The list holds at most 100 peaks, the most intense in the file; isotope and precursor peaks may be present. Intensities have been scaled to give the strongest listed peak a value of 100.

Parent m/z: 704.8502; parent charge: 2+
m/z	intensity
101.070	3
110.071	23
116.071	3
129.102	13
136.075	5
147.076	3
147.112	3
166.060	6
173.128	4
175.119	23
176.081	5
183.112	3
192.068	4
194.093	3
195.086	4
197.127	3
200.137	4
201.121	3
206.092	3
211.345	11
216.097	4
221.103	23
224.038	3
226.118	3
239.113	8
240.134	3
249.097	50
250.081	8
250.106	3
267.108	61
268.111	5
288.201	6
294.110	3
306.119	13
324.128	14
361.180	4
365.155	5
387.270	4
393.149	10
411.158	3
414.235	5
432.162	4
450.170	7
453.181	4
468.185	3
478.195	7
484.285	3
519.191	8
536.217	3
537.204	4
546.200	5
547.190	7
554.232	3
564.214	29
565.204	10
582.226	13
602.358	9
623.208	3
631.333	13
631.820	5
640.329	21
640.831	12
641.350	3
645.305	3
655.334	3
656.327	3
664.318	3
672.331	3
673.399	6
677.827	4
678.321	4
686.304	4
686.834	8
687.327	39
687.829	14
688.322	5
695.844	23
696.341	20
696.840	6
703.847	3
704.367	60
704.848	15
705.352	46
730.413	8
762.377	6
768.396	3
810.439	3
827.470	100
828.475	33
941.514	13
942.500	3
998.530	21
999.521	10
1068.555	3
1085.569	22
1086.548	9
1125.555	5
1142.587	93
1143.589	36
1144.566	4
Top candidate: EHGSGNPGATNVLR
ID confidence: 99%
Mods: none; Chemical formula: C57H93N21O21; Theoretical neutral mass: 1407.6855 Da; Mass error: +0.3 ppm; Bonds covered: 12 of 13; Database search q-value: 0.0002; Precursor neutral mass: 1407.686 Da
Marked peaks: 110.071 is Imm-H, 175.119 is y1, 195.086 is internal HG, 216.097 is internal TN, 226.118 is internal PGA, 239.113 is a2, 249.097 is b2-H2O, 267.108 is b2, 268.111 is b2 M+1, 288.201 is y2, 306.119 is b3-H2O, 324.128 is b3, 387.270 is y3, 393.149 is b4-H2O, 411.158 is b4, 414.235 is y8 2+, 450.170 is b5-H2O, 468.185 is b5, 484.285 is y4-NH3, 554.232 is a6, 564.214 is b6-H2O, 565.204 is b6-NH3, 582.226 is b6, 602.358 is y5, 631.333 is y13-H2O 2+, 631.820 is y13-NH3 2+, 640.329 is y13 2+, 640.831 is y13 2+ M+1, 673.399 is y6, 695.844 is parent-H2O 2+, 696.341 is parent-H2O 2+ M+1, 696.840 is parent-H2O 2+ M+2, 704.848 is parent 2+, 730.413 is y7, 810.439 is y8-NH3, 827.470 is y8, 828.475 is y8 M+1, 941.514 is y9, 998.530 is y10, 1068.555 is y11-NH3, 1085.569 is y11, 1125.555 is y12-NH3, 1142.587 is y12, 1143.589 is y12 M+1

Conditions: The sample was digested using trypsin. Instrument: Q Exactive HF.